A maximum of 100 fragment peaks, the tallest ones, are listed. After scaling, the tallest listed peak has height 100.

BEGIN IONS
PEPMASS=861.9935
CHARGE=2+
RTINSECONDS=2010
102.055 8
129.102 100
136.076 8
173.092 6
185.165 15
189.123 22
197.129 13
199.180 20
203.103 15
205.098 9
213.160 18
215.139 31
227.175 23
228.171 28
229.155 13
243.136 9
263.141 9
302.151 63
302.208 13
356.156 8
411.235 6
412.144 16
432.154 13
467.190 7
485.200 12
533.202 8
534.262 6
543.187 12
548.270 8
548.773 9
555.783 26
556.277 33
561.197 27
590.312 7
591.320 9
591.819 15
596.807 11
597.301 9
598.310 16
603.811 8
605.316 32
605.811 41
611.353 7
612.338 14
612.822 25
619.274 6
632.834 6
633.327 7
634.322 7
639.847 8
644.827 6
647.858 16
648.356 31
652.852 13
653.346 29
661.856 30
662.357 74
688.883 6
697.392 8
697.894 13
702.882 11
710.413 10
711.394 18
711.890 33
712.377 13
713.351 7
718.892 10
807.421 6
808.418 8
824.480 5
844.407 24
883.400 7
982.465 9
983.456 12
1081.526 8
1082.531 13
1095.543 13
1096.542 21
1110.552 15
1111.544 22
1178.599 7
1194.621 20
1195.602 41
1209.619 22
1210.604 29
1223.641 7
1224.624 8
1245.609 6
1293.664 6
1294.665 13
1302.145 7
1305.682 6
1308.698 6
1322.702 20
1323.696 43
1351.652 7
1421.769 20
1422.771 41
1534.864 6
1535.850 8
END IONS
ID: VKPGQTVNNGDVLVIIG
Estimated probability: 99%
Precursor error: +2.8 ppm | Matched intensity: 22% | Bond coverage: 9 of 16 | From protein: Glutaconyl-CoA decarboxylase (SAMN02745219_00415, A0A1M6BJZ0) | Residues: 129-145 | Measured neutral mass: 1721.972 Da
Annotation: 189.123 (y2); 228.171 (b2); 302.208 (y3); 411.235 (int KPGQ); 555.783 (b11++); 596.807 (b12-NH3++); 597.301 (int PGQTVN); 605.316 (b12++); 611.353 (b6); 652.852 (b13-H2O++); 653.346 (b13-NH3++); 661.856 (b13++); 702.882 (b14-NH3++); 710.413 (b7); 711.394 (b14++); 824.480 (b16++); 1110.552 (b11); 1209.619 (b12); 1305.682 (b13-NH3); 1322.702 (b13); 1421.769 (b14); 1534.864 (b15)

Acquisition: Sample conditions: organism: Desulfofundulus kuznetsovii; strain: TPOSR; material: cells; genotype: wild type; treatment: electron donor: butanol; dose: 5 mM; medium: sulfate basal medium with cobalt and vitamin B12; time: mid-exponential phase; setting: 55 °C. Peptides were produced with trypsin as the protease. Instrument: Orbitrap Exploris 480; fragmentation: HCD.